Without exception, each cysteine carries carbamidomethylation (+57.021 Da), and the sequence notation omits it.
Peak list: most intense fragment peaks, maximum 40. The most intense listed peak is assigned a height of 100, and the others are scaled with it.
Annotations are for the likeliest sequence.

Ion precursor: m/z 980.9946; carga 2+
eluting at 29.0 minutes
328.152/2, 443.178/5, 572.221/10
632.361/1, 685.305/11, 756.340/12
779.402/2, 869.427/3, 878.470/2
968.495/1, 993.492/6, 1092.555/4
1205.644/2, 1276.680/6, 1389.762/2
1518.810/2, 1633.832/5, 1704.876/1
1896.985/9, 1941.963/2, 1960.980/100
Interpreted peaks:
632.361 → y5
779.402 → y6
878.470 → y7
993.492 → y8
1092.555 → y9
1205.644 → y10
1276.680 → y11
1389.762 → y12
1518.810 → y13
1633.832 → y14
1704.876 → y15
328.152 → b3
443.178 → b4
572.221 → b5
685.305 → b6
756.340 → b7
869.427 → b8
968.495 → b9
1960.980 → precursor
Proposed peptide: (fo)-DLADELALVDVM(ox)EDKLK
Conf.: 0.90
Modified residues: formylation on the N-terminus and oxidation on M12
Chemical formula: C84H141N19O32S
Share of listed intensity explained: 94%
Protein match: L-lactate dehydrogenase A chain (Ldha, P06151)
Position in protein: 43-59
Measured neutral mass: 1959.975 Da

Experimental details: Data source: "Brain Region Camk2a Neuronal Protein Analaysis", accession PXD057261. Sample organism: Mus musculus. The sample: extract: BONCAT-labelled protein enrichment (DBCO beads). The enzyme used for digestion was trypsin. Which instrument? timsTOF Pro.